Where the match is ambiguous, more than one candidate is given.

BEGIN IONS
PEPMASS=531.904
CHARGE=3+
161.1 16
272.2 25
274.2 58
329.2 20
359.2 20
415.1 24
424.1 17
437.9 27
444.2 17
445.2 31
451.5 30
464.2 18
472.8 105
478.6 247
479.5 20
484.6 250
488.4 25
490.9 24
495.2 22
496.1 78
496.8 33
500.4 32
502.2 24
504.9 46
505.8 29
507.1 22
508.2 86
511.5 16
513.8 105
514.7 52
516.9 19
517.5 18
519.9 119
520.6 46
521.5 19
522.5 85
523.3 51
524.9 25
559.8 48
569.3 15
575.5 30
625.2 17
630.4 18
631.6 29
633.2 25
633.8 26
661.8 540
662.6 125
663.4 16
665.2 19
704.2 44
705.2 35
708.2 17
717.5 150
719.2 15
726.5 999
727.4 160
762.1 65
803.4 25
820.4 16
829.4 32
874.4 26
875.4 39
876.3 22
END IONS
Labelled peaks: 274.2 [y2 +VR], 445.2 [y7 2+], 559.8 [y9 2+ +QT], 661.8 [y11 2+ +GM[+15.9949]], 726.5 [y12 2+ +E], 484.6 [y12 3+], 762.1 [y13 2+ +A], 508.2 [y13 3+], 272.2 [b3 +AAE], 329.2 [b4 +G], 717.5 [y12-H2O 2+], 478.6 [y12-H2O 3+]
Putative peptide: AAEGM[+15.9949]QTSHFDEVR
ID confidence: 0.99
Alternative assignments: none found
Formula: C65H100N20O25S | Monoisotopic mass: 1592.6889 Da | Source protein: Phenylalanine ammonia-lyase (KP509_35G045000, A0A8T2QGH7) | Position in protein: 47-60 | Protein's organism: Ceratopteris richardii | Observed mass: 1592.690 Da | Stretches of unproven order: Q6-T7, S8-E12, V13-R14

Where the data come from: The material is from Ceratopteris richardii. The proteins had been digested by trypsin. Source instrument: Orbitrap Fusion. MS2 resolution: low (0.5 m/z tolerance).